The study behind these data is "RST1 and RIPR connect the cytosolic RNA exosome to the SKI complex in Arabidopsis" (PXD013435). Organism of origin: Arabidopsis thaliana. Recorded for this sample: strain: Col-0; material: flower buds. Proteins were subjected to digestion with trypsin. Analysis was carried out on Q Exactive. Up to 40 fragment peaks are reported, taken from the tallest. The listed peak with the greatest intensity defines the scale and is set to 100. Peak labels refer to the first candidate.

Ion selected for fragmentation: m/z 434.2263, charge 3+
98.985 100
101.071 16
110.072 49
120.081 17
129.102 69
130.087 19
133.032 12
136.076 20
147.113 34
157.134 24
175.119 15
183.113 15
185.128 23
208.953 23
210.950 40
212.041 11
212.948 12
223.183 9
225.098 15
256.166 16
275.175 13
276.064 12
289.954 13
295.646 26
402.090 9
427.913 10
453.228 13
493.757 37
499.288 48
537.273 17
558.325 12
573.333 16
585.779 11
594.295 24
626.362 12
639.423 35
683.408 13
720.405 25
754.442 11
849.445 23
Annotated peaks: 147.113 = y1 +K, 573.333 = y5, 720.405 = y6 +F, 849.445 = y7 +E, 493.757 = y8++ +H, 537.273 = y9++ +S, 594.295 = y10++ +N, 129.102 = y1-H2O, 130.087 = y1-NH3, 585.779 = y10-NH3++, 101.071 = Imm-Q, 110.072 = Imm-H, 120.081 = Imm-F
Best hit: LNSHEFAQNLK
Confidence: 99%
PTMs: none; Chemical formula: C57H89N17O18; Calculated monoisotopic mass: 1299.6571 Da; Share of listed intensity explained: 39%; Backbone bonds with an ion: 7 of 10; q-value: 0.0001; Precursor neutral mass: 1299.657 Da; Order not fixed by the main ion series: A7-L10